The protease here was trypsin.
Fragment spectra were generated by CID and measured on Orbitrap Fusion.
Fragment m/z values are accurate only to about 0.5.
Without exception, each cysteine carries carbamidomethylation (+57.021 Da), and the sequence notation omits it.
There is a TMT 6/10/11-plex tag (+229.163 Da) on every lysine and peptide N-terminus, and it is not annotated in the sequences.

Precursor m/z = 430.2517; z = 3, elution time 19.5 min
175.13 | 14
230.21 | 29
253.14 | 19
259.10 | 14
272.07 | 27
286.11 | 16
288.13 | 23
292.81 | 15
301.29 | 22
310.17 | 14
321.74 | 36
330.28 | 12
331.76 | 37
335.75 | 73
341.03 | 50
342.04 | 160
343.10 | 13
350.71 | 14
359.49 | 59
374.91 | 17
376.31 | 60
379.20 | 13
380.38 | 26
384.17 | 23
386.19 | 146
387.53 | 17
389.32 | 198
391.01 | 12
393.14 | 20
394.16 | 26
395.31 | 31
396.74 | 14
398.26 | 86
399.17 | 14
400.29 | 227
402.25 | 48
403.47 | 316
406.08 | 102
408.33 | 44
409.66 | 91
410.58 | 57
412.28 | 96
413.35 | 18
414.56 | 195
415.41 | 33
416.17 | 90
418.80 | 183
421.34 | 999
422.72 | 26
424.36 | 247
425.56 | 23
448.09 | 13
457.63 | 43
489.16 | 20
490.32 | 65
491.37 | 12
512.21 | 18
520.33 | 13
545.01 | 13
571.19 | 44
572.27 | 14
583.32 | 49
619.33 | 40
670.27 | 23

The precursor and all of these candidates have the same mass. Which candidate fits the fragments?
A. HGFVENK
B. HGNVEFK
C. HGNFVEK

Result: A, HGFVENK.

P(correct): 0.90
What each peak is: b4++ at 335.75; y1 at 376.31; b5++ at 400.29; y2 at 490.32; y2 isotope at 491.37; b3 at 571.19; b3 isotope at 572.27; y3 at 619.33; b4 at 670.27